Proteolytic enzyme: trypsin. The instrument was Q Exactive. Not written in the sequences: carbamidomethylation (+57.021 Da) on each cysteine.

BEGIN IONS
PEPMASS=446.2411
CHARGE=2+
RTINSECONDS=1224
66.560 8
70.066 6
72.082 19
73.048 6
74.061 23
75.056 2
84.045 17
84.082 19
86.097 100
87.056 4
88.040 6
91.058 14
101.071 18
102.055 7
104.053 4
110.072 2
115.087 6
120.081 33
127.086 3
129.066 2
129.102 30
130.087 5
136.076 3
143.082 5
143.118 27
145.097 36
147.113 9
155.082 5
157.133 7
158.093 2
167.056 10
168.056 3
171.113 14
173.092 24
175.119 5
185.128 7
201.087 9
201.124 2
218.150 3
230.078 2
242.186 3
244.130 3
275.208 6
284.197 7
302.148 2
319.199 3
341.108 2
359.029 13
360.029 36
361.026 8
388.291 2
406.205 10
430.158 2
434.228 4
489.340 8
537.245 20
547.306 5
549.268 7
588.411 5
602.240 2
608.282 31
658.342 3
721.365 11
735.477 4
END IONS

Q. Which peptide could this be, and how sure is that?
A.
1) GIIAMSSGR: 99%

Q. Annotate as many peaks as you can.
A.
- y1, 175.119
- y4, 406.205
- y5, 537.245
- y6, 608.282
- y7, 721.365
- b2, 171.113
- b3, 284.197
- y1-NH3, 158.093
- y3-NH3, 302.148
- a2, 143.118
- imm. L/I, 86.097
- imm. M, 104.053
Another precursor seems to contribute: TAAENDFVTLKK (3+), giving y1 147.113, b2 173.092, b3 244.130, y2 275.208, y3 388.291, y4 489.340, y5 588.411, b6 602.240, y6 735.477